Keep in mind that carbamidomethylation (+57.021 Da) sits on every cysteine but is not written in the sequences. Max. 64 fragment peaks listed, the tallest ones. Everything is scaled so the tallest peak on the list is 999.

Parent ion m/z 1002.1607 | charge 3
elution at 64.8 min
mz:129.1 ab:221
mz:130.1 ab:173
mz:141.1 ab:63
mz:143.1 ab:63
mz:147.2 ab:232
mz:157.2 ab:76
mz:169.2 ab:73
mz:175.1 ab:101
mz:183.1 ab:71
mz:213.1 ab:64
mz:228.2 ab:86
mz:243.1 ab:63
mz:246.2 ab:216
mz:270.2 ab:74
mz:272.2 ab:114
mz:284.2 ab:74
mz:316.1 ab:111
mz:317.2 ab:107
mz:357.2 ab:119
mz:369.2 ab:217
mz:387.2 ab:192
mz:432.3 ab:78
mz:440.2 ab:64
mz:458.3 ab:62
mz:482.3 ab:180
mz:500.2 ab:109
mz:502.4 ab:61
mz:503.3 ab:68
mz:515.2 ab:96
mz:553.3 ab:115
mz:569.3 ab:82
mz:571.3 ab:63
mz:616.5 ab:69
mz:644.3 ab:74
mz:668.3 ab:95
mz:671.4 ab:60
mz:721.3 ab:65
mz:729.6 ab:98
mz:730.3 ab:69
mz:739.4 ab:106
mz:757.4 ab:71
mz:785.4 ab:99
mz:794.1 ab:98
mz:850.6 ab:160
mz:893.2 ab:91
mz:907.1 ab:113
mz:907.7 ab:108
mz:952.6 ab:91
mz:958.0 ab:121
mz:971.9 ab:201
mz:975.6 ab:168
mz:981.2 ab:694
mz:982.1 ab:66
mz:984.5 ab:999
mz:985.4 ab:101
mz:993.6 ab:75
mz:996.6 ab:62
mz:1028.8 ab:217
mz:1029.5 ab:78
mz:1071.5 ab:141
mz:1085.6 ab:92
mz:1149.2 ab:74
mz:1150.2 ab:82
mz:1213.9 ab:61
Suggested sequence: RAVIESENSAERDQ[Deamidated]LLENLQEGM[Oxidation]EVK
Conf.: 65%
Competing matches: RAVIESEN[Deamidated]SAERDQLLENLQEGM[Oxidation]EVK, 30%
Precursor neutral mass: 3003.460 Da
Interpreted peaks under the best match:
- 129.1: a1 or y1-H2O
- 147.2: y1
- 228.2: b2 or y2-H2O
- 246.2: y2
- 357.2: y3-H2O
- 440.2: b4
- 569.3: b5
- 729.6: b13++
- 757.4: a7
- 785.4: b7
- 794.1: b14++
- 850.6: b15++
- 907.1: b16++
- 971.9: b17++
- 1028.8: b18++
- 1029.5: a10
- 1149.2: b20++
- 1213.9: b21++

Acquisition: Organism of origin: Salmonella phage SPN3US. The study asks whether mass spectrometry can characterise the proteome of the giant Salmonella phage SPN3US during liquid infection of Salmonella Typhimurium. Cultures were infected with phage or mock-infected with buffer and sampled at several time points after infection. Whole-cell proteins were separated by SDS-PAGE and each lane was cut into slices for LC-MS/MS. Recorded for this sample: material: cells; medium: M9CA medium with glucose. Peptides were produced with trypsin as the protease. MS used: Orbitrap Fusion Lumos. Fragment tolerance: 0.5 m/z.